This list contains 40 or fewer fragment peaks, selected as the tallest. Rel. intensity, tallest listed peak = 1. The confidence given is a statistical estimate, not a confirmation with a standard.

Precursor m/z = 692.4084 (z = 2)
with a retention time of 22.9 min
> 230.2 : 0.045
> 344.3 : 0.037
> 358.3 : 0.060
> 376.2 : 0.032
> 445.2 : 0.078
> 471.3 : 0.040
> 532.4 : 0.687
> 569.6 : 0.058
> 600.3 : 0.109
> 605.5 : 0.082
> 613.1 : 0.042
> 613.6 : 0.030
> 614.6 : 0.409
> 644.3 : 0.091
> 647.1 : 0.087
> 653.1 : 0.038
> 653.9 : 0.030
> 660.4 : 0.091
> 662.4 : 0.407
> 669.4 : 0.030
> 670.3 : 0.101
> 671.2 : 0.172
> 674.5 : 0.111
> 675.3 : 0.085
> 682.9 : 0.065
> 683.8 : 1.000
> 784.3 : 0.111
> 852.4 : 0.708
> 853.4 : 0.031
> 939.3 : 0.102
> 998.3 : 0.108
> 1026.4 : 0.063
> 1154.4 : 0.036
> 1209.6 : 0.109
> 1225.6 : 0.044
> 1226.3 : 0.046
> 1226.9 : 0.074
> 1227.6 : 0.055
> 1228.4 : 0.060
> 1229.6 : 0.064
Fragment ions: 532.4 is y2 +K(tmt)R, 647.1 is y3 +D, 784.3 is y4 +H, 1026.4 is y6 +IE, 358.3 is b1 +(tmt)-Q, 471.3 is b2 +I, 600.3 is b3 +E, 852.4 is b5 +HD, 1209.6 is b6 +K(tmt), 605.5 is b6(2+), 683.8 is parent-18(2+), 853.4 is b5 isotope
Likeliest peptide: (tmt)-QIEHDK(tmt)R (98%)
Calculated mass: 1382.8036 Da
Precursor mass error: -1.0 ppm
Measured neutral mass: 1382.802 Da

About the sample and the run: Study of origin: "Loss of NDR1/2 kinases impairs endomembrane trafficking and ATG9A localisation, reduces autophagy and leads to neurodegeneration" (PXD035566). Taxon: Mus musculus. Digested with trypsin. Acquisition details: instrument Orbitrap Eclipse, fragmentation CID. Low-resolution MS/MS; allow 0.5 m/z on fragment masses.